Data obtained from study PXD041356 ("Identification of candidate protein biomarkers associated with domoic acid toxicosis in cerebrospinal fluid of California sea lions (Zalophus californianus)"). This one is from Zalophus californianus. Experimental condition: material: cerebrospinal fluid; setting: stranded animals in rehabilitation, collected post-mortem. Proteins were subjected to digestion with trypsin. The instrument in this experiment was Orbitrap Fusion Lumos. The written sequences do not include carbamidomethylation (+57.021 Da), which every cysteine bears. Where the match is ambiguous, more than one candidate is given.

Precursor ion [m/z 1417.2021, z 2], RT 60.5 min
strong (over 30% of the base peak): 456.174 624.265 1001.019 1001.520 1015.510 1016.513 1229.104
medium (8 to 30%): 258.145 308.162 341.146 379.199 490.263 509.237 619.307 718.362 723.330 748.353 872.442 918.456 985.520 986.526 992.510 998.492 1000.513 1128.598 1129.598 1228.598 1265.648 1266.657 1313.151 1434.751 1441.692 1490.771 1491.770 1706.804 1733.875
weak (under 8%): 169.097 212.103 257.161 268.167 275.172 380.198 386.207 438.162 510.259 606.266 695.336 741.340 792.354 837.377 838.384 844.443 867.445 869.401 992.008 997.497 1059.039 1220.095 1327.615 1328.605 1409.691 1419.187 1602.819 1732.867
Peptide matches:
1. [-17.0265]-QVPAPGGEDPAVNQGPAHLPGLEESQQK 0.90
PTMs: cyclisation to pyroglutamate on the N-terminus | Theoretical neutral mass: 2832.3678 Da | Precursor mass error: +7.7 ppm | Share of listed intensity explained: 52% | Bonds covered: 13 of 27 | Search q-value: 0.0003 | Species: Zalophus californianus | Neutral mass: 2832.390 Da | Order taken from the database: Q1-P3, P5-D9, P10-V12, N13-Q14, G15-A17, G21-L22, S25-Q26, Q27-K28
Annotated peaks:
m/z 212.103: int(PGG)
m/z 257.161: y2-H2O+
m/z 258.145: y2-NH3+
m/z 268.167: int(VPA)
m/z 275.172: y2+
m/z 308.162: b3+
m/z 341.146: int(PGGE)
m/z 379.199: b4+
m/z 386.207: y3-NH3+
m/z 456.174: int(PGGED)
m/z 490.263: y4+
m/z 509.237: int(PAPGGE)
m/z 619.307: y5+
m/z 748.353: y6+
m/z 918.456: y8+
m/z 992.008: y19-NH3++
m/z 992.510: y19-NH3++ isotope
m/z 997.497: y9-H2O+
m/z 998.492: y9-NH3+
m/z 1000.513: y19++
m/z 1015.510: y9+
m/z 1016.513: y9+ isotope
m/z 1128.598: y10+
m/z 1129.598: y10+ isotope
m/z 1265.648: y11+
m/z 1266.657: y11+ isotope
m/z 1490.771: y14+
m/z 1732.867: y16+